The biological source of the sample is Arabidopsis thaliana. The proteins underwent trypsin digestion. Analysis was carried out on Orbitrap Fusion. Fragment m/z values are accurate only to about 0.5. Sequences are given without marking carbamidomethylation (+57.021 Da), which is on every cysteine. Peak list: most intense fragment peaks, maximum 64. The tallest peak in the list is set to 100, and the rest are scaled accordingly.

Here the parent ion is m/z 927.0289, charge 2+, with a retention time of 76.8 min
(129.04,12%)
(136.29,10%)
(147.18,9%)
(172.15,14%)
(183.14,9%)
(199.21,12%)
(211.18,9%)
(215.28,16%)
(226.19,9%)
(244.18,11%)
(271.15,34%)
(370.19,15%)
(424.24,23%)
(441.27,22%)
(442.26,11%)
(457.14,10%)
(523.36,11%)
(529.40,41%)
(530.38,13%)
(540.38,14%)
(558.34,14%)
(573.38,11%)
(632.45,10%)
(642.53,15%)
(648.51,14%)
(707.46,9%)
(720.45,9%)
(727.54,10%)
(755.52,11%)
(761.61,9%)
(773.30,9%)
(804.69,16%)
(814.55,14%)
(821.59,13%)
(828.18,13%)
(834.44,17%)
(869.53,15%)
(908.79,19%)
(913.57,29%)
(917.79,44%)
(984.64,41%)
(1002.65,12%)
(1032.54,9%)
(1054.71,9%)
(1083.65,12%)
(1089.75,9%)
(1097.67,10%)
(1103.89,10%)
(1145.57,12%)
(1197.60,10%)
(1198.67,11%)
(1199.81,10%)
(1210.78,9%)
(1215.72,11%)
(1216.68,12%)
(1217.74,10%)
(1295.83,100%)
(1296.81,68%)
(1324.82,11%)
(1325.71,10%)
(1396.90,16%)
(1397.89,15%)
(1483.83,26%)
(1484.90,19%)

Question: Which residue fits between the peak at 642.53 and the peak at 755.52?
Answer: The two peaks differ by 112.99; this matches leucine or isoleucine (L/I), residue mass 113.08.

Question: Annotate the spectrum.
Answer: 172.15 -> b2 | 271.15 -> b3 | 370.19 -> b4 | 529.40 -> y5 | 540.38 -> b6-H2O | 558.34 -> b6 | 642.53 -> y6 | 648.51 -> y13++ | 755.52 -> y7 | 869.53 -> b9 | 913.57 -> y9 | 917.79 -> parent-H2O++ | 984.64 -> y10 | 1097.67 -> y11 | 1198.67 -> y12 | 1199.81 -> y12 M+1 | 1295.83 -> y13 | 1296.81 -> y13 M+1 | 1324.82 -> b14 | 1325.71 -> b14 M+1 | 1396.90 -> y14 | 1397.89 -> y14 M+1 | 1483.83 -> y15 | 1484.90 -> y15 M+1

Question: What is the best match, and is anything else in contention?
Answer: GNVVSTPTIAGTILPGVTR
Certainty: firm

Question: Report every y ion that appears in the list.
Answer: y5, y6, y7, y9, y10, y11, y12, y13, y14 and y15.

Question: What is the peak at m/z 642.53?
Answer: The signal at m/z 642.53 corresponds to y6, namely the last 6 residues (LPGVTR), charge 1+.

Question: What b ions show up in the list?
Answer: b2, b3, b4, b6, b9 and b14.

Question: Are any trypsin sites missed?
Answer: No site was missed.